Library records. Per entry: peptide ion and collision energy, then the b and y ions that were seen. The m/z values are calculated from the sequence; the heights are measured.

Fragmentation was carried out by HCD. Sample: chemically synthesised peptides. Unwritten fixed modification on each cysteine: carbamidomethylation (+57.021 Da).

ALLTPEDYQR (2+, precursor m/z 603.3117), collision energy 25
[
175.119  1 "y1"
185.128  28 "b2"
298.213  22 "b3"
303.178  1 "y2"
399.260  28 "b4"
404.185  40 "y6²⁺"
454.709  15 "y7²⁺"
466.241  3 "y3"
496.313  1 "b5"
511.251  2 "y8²⁺"
567.793  1 "y9²⁺"
581.268  3 "y4"
710.310  2 "y5"
740.383  1 "b7"
807.363  100 "y6"
903.446  1 "b8"
908.411  33 "y7"
1021.495  16 "y8"
1031.504  1 "b9"
]

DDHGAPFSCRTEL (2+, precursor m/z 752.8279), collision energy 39
[
132.102  3 "y1"
231.061  2 "b2"
368.120  65 "b3"
425.142  90 "b4"
496.179  27 "b5"
505.242  2 "y8²⁺"
518.293  5 "y4"
572.235  2 "b10²⁺"
637.801  3 "y11²⁺"
678.324  9 "y5"
765.356  11 "y6"
912.424  11 "y7"
1009.477  100 "y8"
1080.514  19 "y9"
1137.536  49 "y10"
]

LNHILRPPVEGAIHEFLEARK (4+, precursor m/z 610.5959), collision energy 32
[
147.113  71 "y1"
228.134  38 "b2"
282.177  21 "b7³⁺"
365.193  68 "b3"
374.251  39 "y3"
446.748  19 "y7²⁺"
478.277  20 "b4"
503.294  44 "y4"
515.277  43 "y8²⁺"
516.632  19 "b14³⁺"
559.646  19 "b15³⁺"
607.338  28 "y10²⁺"
613.854  19 "b11²⁺"
616.378  56 "y5"
617.008  14 "y16³⁺"
635.849  13 "y11²⁺"
649.372  42 "b12²⁺"
654.702  42 "y17³⁺"
692.397  42 "y18³⁺"
705.914  25 "b13²⁺"
738.083  18 "y19³⁺"
763.446  100 "y6"
798.431  12 "y14²⁺"
846.957  18 "y15²⁺"
892.489  71 "y7"
1029.548  19 "y8"
]

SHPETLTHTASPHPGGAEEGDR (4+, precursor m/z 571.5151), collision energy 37
[
175.119  24 "y1"
225.098  100 "b2"
226.100  8 "b4²⁺"
322.151  4 "b3"
347.167  10 "y3"
444.196  48 "y9²⁺"
452.220  18 "b8²⁺"
476.210  10 "y4"
512.726  2 "y10²⁺"
540.245  1 "y16³⁺"
552.241  2 "b5"
561.252  2 "y11²⁺"
581.778  1 "b11²⁺"
603.283  2 "b18³⁺"
605.253  9 "y5"
640.287  5 "y13²⁺"
676.290  5 "y6"
686.987  9 "y20³⁺"
690.811  13 "y14²⁺"
733.311  22 "y7"
759.340  10 "y15²⁺"
766.373  2 "b7"
790.333  56 "y8"
809.864  7 "y16²⁺"
887.385  88 "y9"
903.432  2 "b8"
916.930  5 "y18²⁺"
1024.444  2 "y10"
1121.497  12 "y11"
1208.529  5 "y12"
1279.566  2 "y13"
1380.614  5 "y14"
]

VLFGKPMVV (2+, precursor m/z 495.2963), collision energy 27
[
118.086  10 "y1"
213.160  38 "b2"
217.155  4 "y2"
360.228  2 "b3"
387.223  2 "b7²⁺"
389.220  3 "y7²⁺"
417.250  1 "b4"
436.757  1 "b8²⁺"
445.248  19 "y4"
445.762  4 "y8²⁺"
573.343  3 "y5"
630.364  21 "y6"
773.438  11 "b7"
777.433  100 "y7"
872.506  10 "b8"
890.517  10 "y8"
]